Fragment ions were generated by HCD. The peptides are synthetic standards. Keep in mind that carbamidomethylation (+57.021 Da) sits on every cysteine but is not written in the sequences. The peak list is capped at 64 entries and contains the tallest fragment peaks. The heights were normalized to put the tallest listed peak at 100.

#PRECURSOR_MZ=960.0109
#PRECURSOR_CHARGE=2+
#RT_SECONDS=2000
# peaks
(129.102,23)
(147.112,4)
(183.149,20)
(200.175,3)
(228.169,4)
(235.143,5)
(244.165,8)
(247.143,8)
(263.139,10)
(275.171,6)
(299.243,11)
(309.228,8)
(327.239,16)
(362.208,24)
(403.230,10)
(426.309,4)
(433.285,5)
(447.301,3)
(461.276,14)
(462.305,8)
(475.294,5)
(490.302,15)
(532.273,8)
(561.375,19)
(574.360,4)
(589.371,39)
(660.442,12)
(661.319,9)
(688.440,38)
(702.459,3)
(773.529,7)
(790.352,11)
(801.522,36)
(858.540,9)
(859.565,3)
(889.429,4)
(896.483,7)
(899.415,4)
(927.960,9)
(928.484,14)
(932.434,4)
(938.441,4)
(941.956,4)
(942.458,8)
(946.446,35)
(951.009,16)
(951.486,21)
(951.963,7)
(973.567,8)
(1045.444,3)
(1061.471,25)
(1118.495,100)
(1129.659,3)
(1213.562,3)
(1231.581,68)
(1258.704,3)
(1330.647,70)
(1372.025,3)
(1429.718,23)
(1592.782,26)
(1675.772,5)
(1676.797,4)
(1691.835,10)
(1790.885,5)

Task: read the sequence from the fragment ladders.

A precursor at m/z 960.0109 with charge 2+ means a neutral mass of 1918.007 Da.

The y series is read from the C-terminus and starts from water plus a proton (19.018):
y1 147.112: +128.094 = K
y? 275.171: +128.059 = possibly Q, or A + G (order not shown)
y? 403.230: +128.059 = Q
y? 532.273: +129.043 = E
y? 661.319: +129.046 = E
y? 790.352: +129.033 = E
y? 889.429: +99.077 = V
y? 946.446: +57.017 = G
y? 1061.471: +115.025 = D
y? 1118.495: +57.024 = G
y? 1231.581: +113.086 = L/I
y? 1330.647: +99.066 = V
y? 1429.718: +99.071 = V
y? 1592.782: +163.064 = Y
y? 1691.835: +99.053 = V
Whole peptide (MH+) minus the last y ion: 227.18 = possibly K + V (order not shown)

b ladder (N-terminus first), start = proton (1.007):
b2 228.169: +227.162 = possibly K + V (order not shown)
b3 327.239: +99.070 = V
b4 490.302: +163.063 = Y
b5 589.371: +99.069 = V
b6 688.440: +99.069 = V
b7 801.522: +113.082 = L/I
b8 858.540: +57.018 = G
b9 973.567: +115.027 = D
b? 1129.659: +156.092 = possibly R, or G + V (order not shown)
b? 1258.704: +129.045 = E

The steps fix (227.162 Da)VYVVLGDGVEEEQ(128.059 Da)K, where a mass stands for residues that they leave open. I and L are not distinguished.

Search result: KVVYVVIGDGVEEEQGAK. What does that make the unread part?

- KV: calculated 227.163, observed 227.162
- GA: calculated 128.059, observed 128.059
Its calculated mass is 1918.005 Da, and the precursor gives 1918.007.

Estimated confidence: 99%
Annotation: 1118.495: y11 | 1330.647: y13 | 1231.581: y12 | 589.371: b5 | 688.440: b6 | 801.522: b7 | 946.446: y9 | 1592.782: y15 | 1061.471: y10 | 362.208: VVY internal | 1429.718: y14 | 129.102: y1-H2O | 951.486: prec-NH3++ | 561.375: a5 | 327.239: b3 | 951.009: prec-H2O++ | 490.302: b4 | 461.276: VVYV internal | 660.442: a6 | 790.352: y7 | 299.243: a3 | 403.230: y4 | 263.139: VY internal | 1691.835: y16 | 661.319: y6 | 858.540: b8 | 309.228: b3-H2O | 973.567: b9 | 462.305: a4 | 532.273: y5 | 773.529: a7 | 275.171: y3 | 475.294: YVVI internal | 235.143: VY-CO internal | 889.429: y8 | 147.112: y1 | 228.169: b2 | 1213.562: y12-H2O | 1258.704: b12 | 1129.659: b11 | 200.175: a2